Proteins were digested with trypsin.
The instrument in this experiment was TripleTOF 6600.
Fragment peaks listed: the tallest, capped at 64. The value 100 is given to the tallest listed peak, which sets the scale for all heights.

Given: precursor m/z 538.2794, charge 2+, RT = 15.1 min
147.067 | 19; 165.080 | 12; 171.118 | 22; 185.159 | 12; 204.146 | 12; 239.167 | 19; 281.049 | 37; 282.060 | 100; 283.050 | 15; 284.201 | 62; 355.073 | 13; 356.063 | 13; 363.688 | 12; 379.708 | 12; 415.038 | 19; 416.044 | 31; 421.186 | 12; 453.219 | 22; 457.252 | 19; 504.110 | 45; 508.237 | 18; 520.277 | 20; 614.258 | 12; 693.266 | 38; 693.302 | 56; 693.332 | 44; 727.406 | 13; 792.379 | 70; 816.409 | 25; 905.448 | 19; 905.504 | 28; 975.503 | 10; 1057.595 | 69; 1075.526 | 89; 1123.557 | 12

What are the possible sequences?
VALVGQSGC[Carbamidomethyl]GK
Match probability: 99%

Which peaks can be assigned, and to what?
421.186 [y4], 508.237 [y5], 693.302 [y7], 792.379 [y8], 905.448 [y9], 453.219 [y9²⁺], 171.118 [b2], 284.201 [b3]

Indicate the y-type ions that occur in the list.
y4, y5, y7, y8 and y9.